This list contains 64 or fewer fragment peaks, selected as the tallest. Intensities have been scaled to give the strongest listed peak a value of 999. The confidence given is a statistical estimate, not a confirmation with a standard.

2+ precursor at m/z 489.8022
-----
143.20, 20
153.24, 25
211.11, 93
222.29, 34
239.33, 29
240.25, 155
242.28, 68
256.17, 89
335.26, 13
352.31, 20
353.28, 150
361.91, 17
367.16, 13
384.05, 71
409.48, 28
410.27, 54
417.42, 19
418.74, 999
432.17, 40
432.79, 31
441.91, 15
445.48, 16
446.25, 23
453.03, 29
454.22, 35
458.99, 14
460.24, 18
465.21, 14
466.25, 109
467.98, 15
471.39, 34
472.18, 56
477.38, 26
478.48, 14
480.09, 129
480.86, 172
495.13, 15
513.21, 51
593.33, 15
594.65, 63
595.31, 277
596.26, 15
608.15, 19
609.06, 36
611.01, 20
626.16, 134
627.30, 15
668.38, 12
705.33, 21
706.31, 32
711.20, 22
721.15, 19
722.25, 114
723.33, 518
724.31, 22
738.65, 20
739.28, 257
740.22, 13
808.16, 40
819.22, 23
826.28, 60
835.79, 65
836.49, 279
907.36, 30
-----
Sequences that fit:
1) AALQELLSK(+6) - confident
Molecular formula: C37[13C]6H77N11O14; Calculated monoisotopic mass: 977.5853 Da; Mass error: +4.7 ppm; Matched intensity: 75%; Protein: Small ribosomal subunit protein eS25 (Rps25, P62852); Organism: Mus musculus; Neutral mass: 977.590 Da
Assigned peaks:
143.20	b2
153.24	y1
240.25	y2
256.17	b3
353.28	y3
384.05	b4
418.74	y7^2
454.22	y8^2
466.25	y4
480.86	precursor-H2O^2
513.21	b5
595.31	y5
596.26	y5 isotope
626.16	b6
627.30	b6 isotope
705.33	y6-H2O
706.31	y6-NH3
722.25	b7-NH3
723.33	y6
724.31	y6 isotope
739.28	b7
740.22	b7 isotope
826.28	b8
836.49	y7
907.36	y8

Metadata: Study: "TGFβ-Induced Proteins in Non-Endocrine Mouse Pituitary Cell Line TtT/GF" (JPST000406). Source organism: Mus musculus. Conditions of this sample: strain: TtT/GF; material: cultured cells; silac mix: vehicle (light) and SB431542 TGFβ receptor I inhibitor (heavy); fraction: fraction 12. Protease: trypsin. The experiment used LTQ Orbitrap as its mass spectrometer. Fragment masses are of low resolution, good to about 0.5 m/z.